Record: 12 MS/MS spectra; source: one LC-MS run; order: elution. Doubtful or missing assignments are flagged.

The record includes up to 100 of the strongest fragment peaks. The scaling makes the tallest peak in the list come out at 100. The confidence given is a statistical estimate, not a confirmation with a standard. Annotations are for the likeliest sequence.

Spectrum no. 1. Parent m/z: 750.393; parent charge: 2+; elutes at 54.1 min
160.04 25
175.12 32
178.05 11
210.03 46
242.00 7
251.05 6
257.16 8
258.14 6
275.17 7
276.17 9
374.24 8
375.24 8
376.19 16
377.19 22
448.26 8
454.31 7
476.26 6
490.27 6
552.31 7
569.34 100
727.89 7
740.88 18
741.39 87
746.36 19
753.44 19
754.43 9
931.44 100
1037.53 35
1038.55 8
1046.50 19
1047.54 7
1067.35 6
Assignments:
175.12,y1 +R
746.36,y7
931.44,y9 +GQ
454.31,b4
569.34,b5 +N[+0.9840]
754.43,b7 +GQ
552.31,b5-NH3
741.39,p-H2O²⁺
Best candidate: RALLN[+0.9840]GQPAC[+57.0215]ATAR [55%]

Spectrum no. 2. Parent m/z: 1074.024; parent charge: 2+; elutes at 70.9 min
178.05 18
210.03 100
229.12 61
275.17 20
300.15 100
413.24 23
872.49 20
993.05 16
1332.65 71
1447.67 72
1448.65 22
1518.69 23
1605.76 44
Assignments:
275.17,y2 +QK
872.49,y8
1332.65,y13
1447.67,y14 +N[+0.9840]
1518.69,y15 +A
1605.76,y16 +S
229.12,b2 +DL
300.15,b3 +A
413.24,b4 +L
Best candidate: DLALQSAN[+0.9840]GSNSDADRAALQK picked at isotope +1 [90%]

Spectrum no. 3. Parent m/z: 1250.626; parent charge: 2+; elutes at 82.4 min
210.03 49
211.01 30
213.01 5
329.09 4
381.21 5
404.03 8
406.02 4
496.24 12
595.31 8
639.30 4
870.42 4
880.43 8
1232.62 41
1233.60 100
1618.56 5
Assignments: none made
Best candidate: no confident match

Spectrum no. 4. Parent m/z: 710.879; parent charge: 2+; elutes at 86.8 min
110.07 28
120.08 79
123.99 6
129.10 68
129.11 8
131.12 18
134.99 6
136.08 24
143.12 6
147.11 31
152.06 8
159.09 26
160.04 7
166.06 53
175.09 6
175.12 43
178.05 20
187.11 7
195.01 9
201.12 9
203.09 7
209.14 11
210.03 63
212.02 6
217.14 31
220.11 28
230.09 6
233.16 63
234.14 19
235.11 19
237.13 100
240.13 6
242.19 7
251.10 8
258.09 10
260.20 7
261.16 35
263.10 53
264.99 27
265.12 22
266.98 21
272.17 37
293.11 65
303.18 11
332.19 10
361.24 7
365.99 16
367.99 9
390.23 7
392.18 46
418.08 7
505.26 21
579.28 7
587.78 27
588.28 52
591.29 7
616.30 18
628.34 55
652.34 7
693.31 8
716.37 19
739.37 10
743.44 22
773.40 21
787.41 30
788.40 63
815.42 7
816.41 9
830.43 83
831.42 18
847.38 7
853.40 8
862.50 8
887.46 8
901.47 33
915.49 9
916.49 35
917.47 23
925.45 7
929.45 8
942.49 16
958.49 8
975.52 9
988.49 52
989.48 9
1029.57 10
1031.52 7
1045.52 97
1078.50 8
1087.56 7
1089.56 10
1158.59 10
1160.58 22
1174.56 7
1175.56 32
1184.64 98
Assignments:
147.11,y1 +K
234.14,y2 +S
390.23,y4 +GV
788.40,y7 +PWN[+0.9840]
1029.57,y9 +IK
293.11,b2 +YE
392.18,b3 +V
505.26,b4 +I
916.49,b7 +KPW
1031.52,b8 +N[+0.9840]
129.10,y1-H2O
265.12,a2
136.08,imm(Y)
159.09,imm(W)
Best candidate: YEVIKPWN[+0.9840]GVSK [95%]

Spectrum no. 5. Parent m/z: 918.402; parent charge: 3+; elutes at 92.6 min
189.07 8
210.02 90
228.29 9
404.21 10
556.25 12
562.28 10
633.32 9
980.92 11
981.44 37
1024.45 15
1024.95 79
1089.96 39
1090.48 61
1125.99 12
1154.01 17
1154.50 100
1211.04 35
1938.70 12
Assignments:
404.21,y4
562.28,y6 +SA
633.32,y7 +A
1024.45,y10 +FQ[+0.9840]D
981.44,y19²⁺
1024.95,y20²⁺ +S
1090.48,y21²⁺ +M
1125.99,y22²⁺ +A
1154.50,y23²⁺ +G
1211.04,y24²⁺ +L
189.07,b2 +GM
556.25,b7-H2O
Best candidate: GMGSLGAMSGSQGSSDRYFQ[+0.9840]DASAGAEK [70%]; else GMGSLGAMSGSQ[+0.9840]GSSDRYFQDASAGAEK [15%]

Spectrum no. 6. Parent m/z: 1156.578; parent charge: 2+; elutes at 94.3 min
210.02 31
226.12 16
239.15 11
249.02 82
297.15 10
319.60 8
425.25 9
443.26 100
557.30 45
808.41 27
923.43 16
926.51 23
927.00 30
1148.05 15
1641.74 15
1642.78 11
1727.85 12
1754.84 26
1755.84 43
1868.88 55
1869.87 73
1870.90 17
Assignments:
443.26,y4
557.30,y5 +N
808.41,b7
923.43,b8 +D
1641.74,b16
1754.84,b17 +I
1868.88,b18 +N
239.15,b2-NH3
226.12,internal PQ
297.15,internal PQA
1755.84,b17 13C
Best candidate: VRPGPWDDSGASYGPVINPQAK picked at isotope +1 [60%]

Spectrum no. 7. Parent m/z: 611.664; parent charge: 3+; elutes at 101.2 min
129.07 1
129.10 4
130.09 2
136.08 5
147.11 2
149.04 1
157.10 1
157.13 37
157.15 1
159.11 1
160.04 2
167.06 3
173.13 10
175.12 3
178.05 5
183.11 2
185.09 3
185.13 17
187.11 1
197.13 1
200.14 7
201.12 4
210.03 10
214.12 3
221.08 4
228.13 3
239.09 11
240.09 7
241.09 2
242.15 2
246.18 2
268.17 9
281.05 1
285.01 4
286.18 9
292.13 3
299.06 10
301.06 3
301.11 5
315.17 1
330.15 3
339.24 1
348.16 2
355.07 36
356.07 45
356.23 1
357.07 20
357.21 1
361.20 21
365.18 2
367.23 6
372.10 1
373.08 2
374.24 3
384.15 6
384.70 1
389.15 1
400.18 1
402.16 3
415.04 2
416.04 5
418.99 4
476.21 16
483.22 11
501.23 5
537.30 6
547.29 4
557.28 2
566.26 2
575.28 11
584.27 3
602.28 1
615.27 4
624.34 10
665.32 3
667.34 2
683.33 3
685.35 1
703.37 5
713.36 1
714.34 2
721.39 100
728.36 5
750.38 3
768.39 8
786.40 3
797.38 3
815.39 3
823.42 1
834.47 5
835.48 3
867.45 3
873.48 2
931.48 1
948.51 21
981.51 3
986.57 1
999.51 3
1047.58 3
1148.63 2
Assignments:
147.11,y1 +K
246.18,y2 +V
374.24,y3 +Q
537.30,y4 +Y
624.34,y5 +S
721.39,y6 +P
361.20,y6²⁺
834.47,y7 +I
948.51,y8 +N
1047.58,y9 +V
1148.63,y10 +T
185.13,b2 +AI
286.18,b3 +T
685.35,b7
786.40,b8 +T
999.51,b10 +VN
129.10,y1-H2O
130.09,y1-NH3
356.23,y3-H2O
357.21,y3-NH3
703.37,y6-H2O
931.48,y8-NH3
268.17,b3-H2O
367.23,b4-H2O
667.34,b7-H2O
768.39,b8-H2O
867.45,b9-H2O
981.51,b10-H2O
157.13,a2
157.10,internal PS-CO
173.13,internal TV-CO
183.11,internal TV-H2O
185.09,internal PS
200.14,internal NI-CO
201.12,internal TV
214.12,internal VN
228.13,internal NI
292.13,internal YQ
301.11,internal N[+0.9840]GQ
315.17,internal TVN
330.15,internal PSY-H2O
348.16,internal PSY
402.16,internal N[+0.9840]GQT
476.21,internal PSYQ
575.28,internal PSYQV
136.08,imm(Y)
Best candidate: AITVN[+0.9840]GQTVNIPSYQVK [95%]

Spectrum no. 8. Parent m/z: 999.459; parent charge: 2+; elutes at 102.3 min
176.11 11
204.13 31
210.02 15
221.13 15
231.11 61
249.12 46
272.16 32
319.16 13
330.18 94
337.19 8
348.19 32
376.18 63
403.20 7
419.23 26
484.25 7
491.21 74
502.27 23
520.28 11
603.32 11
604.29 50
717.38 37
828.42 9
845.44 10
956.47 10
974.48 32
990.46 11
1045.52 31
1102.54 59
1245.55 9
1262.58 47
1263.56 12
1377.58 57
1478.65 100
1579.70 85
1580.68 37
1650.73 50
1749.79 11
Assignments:
204.13,y2 +GK
319.16,y3 +N[+0.9840]
376.18,y4 +G
491.21,y5 +D
604.29,y6 +L
717.38,y7 +L
845.44,y8 +Q
974.48,y9 +E
1045.52,y10 +A
1102.54,y11 +G
1262.58,y12 +C[+57.0215]
1377.58,y13 +D
1478.65,y14 +T
1579.70,y15 +T
1650.73,y16 +A
1749.79,y17 +V
249.12,b2 +FT
348.19,b3 +V
419.23,b4 +A
520.28,b5 +T
828.42,y8-NH3
956.47,y9-H2O
1245.55,y12-NH3
231.11,b2-H2O
330.18,b3-H2O
502.27,b5-H2O
603.32,b6-H2O
221.13,a2
990.46,p-H2O²⁺
272.16,internal TVA
Best candidate: FTVATTDC[+57.0215]GAEQLLDGN[+0.9840]GK [99%]

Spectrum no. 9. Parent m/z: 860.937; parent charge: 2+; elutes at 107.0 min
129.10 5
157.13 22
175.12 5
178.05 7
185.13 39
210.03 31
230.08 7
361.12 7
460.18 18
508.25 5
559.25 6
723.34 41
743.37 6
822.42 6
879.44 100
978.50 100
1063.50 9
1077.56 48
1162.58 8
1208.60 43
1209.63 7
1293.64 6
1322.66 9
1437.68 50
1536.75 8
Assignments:
175.12,y1 +R
508.25,y4 +GFE
723.34,y6 +SQ
822.42,y7 +V
879.44,y8 +G
978.50,y9 +V
1077.56,y10 +V
1208.60,y11 +M
1322.66,y12 +N
1437.68,y13 +N[+0.9840]
1536.75,y14 +V
185.13,b2 +AL
743.37,b7
157.13,a2
230.08,internal N[+0.9840]N
361.12,internal N[+0.9840]NM
460.18,internal VN[+0.9840]NM
Best candidate: ALVN[+0.9840]NMVVGVSQGFER [85%]; else ALVNN[+0.9840]MVVGVSQGFER [15%]

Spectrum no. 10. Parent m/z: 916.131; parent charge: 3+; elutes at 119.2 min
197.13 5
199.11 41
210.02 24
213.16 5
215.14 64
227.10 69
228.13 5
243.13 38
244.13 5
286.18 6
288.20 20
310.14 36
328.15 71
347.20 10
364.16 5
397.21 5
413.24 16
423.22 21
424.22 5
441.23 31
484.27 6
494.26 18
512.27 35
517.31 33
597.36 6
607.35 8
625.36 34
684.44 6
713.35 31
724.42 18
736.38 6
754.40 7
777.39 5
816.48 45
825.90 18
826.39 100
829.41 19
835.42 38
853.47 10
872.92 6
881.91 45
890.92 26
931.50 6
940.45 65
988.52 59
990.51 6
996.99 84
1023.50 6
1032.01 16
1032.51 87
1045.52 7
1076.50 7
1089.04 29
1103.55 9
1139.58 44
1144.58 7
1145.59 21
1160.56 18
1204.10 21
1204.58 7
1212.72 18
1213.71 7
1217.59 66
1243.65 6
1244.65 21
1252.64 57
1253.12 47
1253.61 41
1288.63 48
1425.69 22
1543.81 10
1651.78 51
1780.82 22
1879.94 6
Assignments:
347.20,y3 +TAR
517.31,y5 +GI
816.48,y7 +WI
931.50,y8 +D
988.52,y9 +G
1103.55,y10 +N[+0.9840]
1160.56,y11 +G
1217.59,y12 +G
1288.63,y13 +A
1425.69,y14 +H
713.35,y14²⁺
1651.78,y16 +PE
826.39,y16²⁺
1780.82,y17 +E
890.92,y17²⁺
940.45,y18²⁺ +V
996.99,y19²⁺ +L
1032.51,y20²⁺ +A
1089.04,y21²⁺ +L
1139.58,y22²⁺ +T
1204.10,y23²⁺ +E
1252.64,y24²⁺ +P
243.13,b2 +LE
754.40,b7
881.91,y17-H2O²⁺
1023.50,y20-H2O²⁺
736.38,b7-H2O
215.14,a2
199.11,internal EP-CO
213.16,internal LV
227.10,internal EP
286.18,internal TLA
310.14,internal PET-H2O
328.15,internal PET
364.16,internal PEH
413.24,internal ALVE
441.23,internal PETL
512.27,internal PETLA
625.36,internal PETLAL
Best candidate: LEPETLALVEPEHAGGN[+0.9840]GDWIGITAR [99%]

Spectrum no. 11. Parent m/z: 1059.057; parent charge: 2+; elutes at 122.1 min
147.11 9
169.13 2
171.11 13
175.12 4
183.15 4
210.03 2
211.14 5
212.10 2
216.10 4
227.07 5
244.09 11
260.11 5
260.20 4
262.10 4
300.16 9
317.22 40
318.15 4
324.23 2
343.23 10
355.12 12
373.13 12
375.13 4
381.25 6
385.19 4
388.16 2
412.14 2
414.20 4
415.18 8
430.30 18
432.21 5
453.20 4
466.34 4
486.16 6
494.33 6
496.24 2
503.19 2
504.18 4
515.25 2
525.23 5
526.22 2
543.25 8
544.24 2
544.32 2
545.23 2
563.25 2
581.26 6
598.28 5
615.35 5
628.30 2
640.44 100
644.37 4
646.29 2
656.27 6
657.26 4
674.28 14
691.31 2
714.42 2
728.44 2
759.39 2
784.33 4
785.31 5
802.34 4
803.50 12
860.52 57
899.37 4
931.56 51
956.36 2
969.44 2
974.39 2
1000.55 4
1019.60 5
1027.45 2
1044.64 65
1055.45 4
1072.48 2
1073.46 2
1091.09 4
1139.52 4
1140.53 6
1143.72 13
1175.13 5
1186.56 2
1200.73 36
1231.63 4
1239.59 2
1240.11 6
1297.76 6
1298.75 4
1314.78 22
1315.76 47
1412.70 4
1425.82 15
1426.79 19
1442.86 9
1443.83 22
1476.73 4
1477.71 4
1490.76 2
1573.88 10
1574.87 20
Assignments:
147.11,y1 +K
260.20,y2 +L
317.22,y3 +G
430.30,y4 +I
640.44,y6 +PL
803.50,y7 +Y
860.52,y8 +G
931.56,y9 +A
1044.64,y10 +L
1143.72,y11 +V
1200.73,y12 +G
1315.76,y13 +N[+0.9840]
1443.83,y14 +Q
1574.87,y15 +M
171.11,b2 +GI
300.16,b3 +E
415.18,b4 +D
543.25,b5 +Q
674.28,b6 +M
802.34,b7 +Q
974.39,b9 +N[+0.9840]G
1073.46,b10 +V
1186.56,b11 +L
1298.75,y13-NH3
1426.79,y14-NH3
525.23,b5-H2O
526.22,b5-NH3
656.27,b6-H2O
657.26,b6-NH3
784.33,b7-H2O
785.31,b7-NH3
899.37,b8-H2O
956.36,b9-H2O
1055.45,b10-H2O
1239.59,b12-H2O
515.25,a5
646.29,a6
183.15,internal PL-CO
211.14,internal PL
216.10,internal DQ-CO
244.09,internal DQ
260.11,internal QM
318.15,internal GYP
324.23,internal PLI
355.12,internal EDQ-H2O
373.13,internal EDQ
375.13,internal DQM
381.25,internal PLIG
388.16,internal QMQ
503.19,internal DQMQ
504.18,internal EDQM
Best candidate: GIEDQMQN[+0.9840]GVLAGYPLIGLK [70%]; else GIEDQMQN[+0.9840]GVLAGYPLLGLK [30%]

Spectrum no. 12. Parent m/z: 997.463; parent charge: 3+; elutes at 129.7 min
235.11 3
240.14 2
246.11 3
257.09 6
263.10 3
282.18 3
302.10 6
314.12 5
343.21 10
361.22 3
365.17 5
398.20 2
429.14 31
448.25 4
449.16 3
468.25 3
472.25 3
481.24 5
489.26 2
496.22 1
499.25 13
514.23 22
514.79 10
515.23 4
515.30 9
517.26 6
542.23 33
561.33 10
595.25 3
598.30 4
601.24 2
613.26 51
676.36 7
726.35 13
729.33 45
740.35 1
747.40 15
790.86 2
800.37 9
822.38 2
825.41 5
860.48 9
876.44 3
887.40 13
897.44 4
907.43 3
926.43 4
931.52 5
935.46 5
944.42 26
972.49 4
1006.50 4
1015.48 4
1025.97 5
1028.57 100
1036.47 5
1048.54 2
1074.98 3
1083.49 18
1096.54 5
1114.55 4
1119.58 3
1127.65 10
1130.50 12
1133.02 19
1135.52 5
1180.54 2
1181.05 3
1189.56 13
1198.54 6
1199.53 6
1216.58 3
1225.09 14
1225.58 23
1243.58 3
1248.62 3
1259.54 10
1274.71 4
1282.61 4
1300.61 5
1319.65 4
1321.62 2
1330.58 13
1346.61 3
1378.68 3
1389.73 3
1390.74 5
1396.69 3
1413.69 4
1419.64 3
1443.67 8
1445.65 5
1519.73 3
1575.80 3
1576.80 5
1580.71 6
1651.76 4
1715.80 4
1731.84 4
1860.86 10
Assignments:
343.21,y3 +PAR
472.25,y4 +E
729.33,y6 +PC[+57.0215]
365.17,y6²⁺
800.37,y7 +A
887.40,y8 +S
944.42,y9 +G
1130.50,y10 +W
1259.54,y11 +E
1330.58,y12 +A
1443.67,y13 +L
1580.71,y14 +H
790.86,y14²⁺
1651.76,y15 +A
1025.97,y19²⁺
1083.49,y20²⁺ +D
1133.02,y21²⁺ +V
1189.56,y22²⁺ +L
1225.09,y23²⁺ +A
257.09,b2 +C[+39.9949]L
314.12,b3 +G
429.14,b4 +D
542.23,b5 +I
613.26,b6 +A
726.35,b7 +L
825.41,b8 +V
1731.84,b17
1860.86,b18 +E
1074.98,y20-NH3²⁺
1181.05,y22-NH3²⁺
1216.58,y23-NH3²⁺
595.25,b6-H2O
1321.62,b13-H2O
822.38,b16-NH3²⁺
514.23,a5
1225.58,y23²⁺ 13C
Best candidate: C[+39.9949]LGDIALVDAEQAAHLAEWGSAPC[+57.0215]EPAR [75%]

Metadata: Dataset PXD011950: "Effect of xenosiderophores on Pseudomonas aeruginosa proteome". Sample: Pseudomonas aeruginosa PAO1. Cells lysed by sonication; protein precipitated with ammonium acetate in methanol, reduced, alkylated and digested with trypsin; nanoLC-MS/MS on an EASY-nLC 1000 with a Q Exactive Plus, label-free shotgun proteomics. Conditions of this sample: strain: PAO1; material: cell lysate; medium: iron-starvation medium. Protease for the digest: trypsin.